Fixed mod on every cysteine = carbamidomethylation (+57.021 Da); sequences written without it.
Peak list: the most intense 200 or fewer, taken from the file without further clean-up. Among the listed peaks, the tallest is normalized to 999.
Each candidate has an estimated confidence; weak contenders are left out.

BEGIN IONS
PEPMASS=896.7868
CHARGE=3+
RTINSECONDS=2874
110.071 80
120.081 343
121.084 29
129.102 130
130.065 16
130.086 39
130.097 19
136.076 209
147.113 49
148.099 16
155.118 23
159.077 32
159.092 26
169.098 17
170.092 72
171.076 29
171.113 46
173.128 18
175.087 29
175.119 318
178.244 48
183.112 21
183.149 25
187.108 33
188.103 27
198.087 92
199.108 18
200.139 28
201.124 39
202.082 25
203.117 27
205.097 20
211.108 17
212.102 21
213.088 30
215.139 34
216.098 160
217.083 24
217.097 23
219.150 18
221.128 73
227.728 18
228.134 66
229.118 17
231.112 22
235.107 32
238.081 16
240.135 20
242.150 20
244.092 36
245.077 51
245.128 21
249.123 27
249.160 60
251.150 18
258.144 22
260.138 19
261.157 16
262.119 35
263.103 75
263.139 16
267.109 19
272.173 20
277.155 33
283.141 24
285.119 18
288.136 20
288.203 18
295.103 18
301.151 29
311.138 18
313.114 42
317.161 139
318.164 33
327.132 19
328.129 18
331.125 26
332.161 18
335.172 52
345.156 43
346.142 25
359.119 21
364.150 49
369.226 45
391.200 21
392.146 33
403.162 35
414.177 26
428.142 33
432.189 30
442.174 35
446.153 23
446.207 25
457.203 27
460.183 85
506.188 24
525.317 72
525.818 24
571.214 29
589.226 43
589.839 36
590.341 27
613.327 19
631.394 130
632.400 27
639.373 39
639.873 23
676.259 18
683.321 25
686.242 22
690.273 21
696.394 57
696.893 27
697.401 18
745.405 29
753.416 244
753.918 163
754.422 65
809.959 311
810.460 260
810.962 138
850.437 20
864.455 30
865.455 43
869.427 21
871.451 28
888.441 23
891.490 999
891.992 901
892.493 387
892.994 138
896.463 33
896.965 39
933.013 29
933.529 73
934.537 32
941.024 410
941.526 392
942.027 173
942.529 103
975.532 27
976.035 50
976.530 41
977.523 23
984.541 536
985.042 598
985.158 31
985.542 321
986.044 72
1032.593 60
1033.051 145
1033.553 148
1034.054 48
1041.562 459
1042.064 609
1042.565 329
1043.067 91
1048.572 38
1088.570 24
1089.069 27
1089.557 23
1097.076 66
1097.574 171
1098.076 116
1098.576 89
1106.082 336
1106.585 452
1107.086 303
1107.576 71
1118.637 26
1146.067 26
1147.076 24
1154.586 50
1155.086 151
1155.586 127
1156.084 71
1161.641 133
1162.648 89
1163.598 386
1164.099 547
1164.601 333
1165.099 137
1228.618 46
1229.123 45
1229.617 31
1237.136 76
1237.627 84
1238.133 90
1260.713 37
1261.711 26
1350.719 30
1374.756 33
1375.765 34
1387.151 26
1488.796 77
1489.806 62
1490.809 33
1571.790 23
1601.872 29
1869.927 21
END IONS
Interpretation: GGTFDENSVYINNVEVYRPFLVR
Match probability: 99%
Runners-up: -
Formula: C122H182N32O37 | Theoretical neutral mass: 2687.3344 Da | Precursor error: +1.6 ppm | Bonds covered: 15 of 22 | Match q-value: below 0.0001 | Measured neutral mass: 2687.339 Da
Annotation: 120.081 (immonium F), 121.084 (immonium F M+1), 136.076 (immonium Y), 159.077 (internal GT), 169.098 (internal SV-H2O), 175.119 (y1), 187.108 (internal SV), 188.103 (a3), 198.087 (b3-H2O), 200.139 (internal IN-CO), 201.124 (internal VE-CO), 202.082 (internal NS), 211.108 (internal VE-H2O), 216.098 (b3), 217.083 (internal DE-CO), 221.128 (internal TF-CO), 228.134 (internal IN), 229.118 (internal VE), 231.112 (internal TF-H2O), 235.107 (internal FD-CO), 244.092 (internal EN), 245.077 (internal DE), 245.128 (internal PF), 249.123 (internal TF), 249.160 (internal YI-CO), 263.103 (internal FD), 263.139 (internal VY), 277.155 (internal YI), 283.141 (internal NSV-H2O), 301.151 (internal NSV), 313.114 (internal ENS-H2O), 331.125 (internal ENS), 345.156 (b4-H2O), 346.142 (internal TFD-H2O), 359.119 (internal DEN), 364.150 (internal TFD), 391.200 (internal YIN), 392.146 (internal FDE), 446.153 (internal DENS), 457.203 (internal NNVE), 460.183 (b5-H2O), 506.188 (internal FDEN), 525.317 (y8++), 525.818 (y8++ M+1), 589.226 (b6-H2O), 589.839 (y9++), 590.341 (y9++ M+1), 631.394 (y5), 632.400 (y5 M+1), 639.373 (y10++), 639.873 (y10++ M+1), 696.394 (y11++), 696.893 (y11++ M+1), 753.416 (y12++), 753.918 (y12++ M+1), 754.422 (y12++ M+2), 809.959 (y13++), 810.460 (y13++ M+1), 810.962 (y13++ M+2), 891.490 (y14++), 891.992 (y14++ M+1), 892.493 (y14++ M+2), 892.994 (y14++ M+3), 933.529 (y7-NH3), 934.537 (y7-NH3 M+1), 941.024 (y15++), 941.526 (y15++ M+1), 942.027 (y15++ M+2), 942.529 (y15++ M+3), 975.532 (y16-H2O++), 976.035 (y16-NH3++), 976.530 (y16-NH3++ M+1), 984.541 (y16++), 985.042 (y16++ M+1), 985.542 (y16++ M+2), 986.044 (y16++ M+3), 1032.593 (y8-NH3), 1033.051 (y17-NH3++), 1033.553 (y17-NH3++ M+1), 1034.054 (y17-NH3++ M+2), 1041.562 (y17++), 1042.064 (y17++ M+1), 1042.565 (y17++ M+2), 1043.067 (y17++ M+3), 1097.076 (y18-H2O++), 1097.574 (y18-NH3++), 1098.076 (y18-NH3++ M+1), 1098.576 (y18-NH3++ M+2), 1106.082 (y18++), 1106.585 (y18++ M+1), 1107.086 (y18++ M+2), 1154.586 (y19-H2O++), 1155.086 (y19-NH3++), 1155.586 (y19-NH3++ M+1), 1156.084 (y19-NH3++ M+2), 1161.641 (y9-NH3), 1162.648 (y9-NH3 M+1), 1163.598 (y19++), 1164.099 (y19++ M+1), 1164.601 (y19++ M+2), 1165.099 (y19++ M+3), 1228.618 (y20-NH3++), 1229.123 (y20-NH3++ M+1), 1229.617 (y20-NH3++ M+2), 1237.136 (y20++), 1237.627 (y20++ M+1), 1238.133 (y20++ M+2), 1260.713 (y10-NH3), 1261.711 (y10-NH3 M+1), 1374.756 (y11-NH3), 1375.765 (y11-NH3 M+1), 1488.796 (y12-NH3), 1489.806 (y12-NH3 M+1), 1490.809 (y12-NH3 M+2), 1601.872 (y13-NH3)

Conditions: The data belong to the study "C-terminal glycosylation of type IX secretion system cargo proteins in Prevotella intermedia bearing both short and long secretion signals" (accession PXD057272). The biological source of the sample is Prevotella intermedia ATCC 25611 = DSM 20706. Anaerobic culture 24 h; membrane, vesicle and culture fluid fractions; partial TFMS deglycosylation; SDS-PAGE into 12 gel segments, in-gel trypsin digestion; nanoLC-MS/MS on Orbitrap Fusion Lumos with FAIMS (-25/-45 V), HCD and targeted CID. The sample: strain: ATCC 25611; medium: brain-heart infusion and tryptic soy broth with hemin, vitamin K and cysteine; time: 24 h growth. Cleaved with trypsin. The spectra were recorded on Orbitrap Fusion Lumos.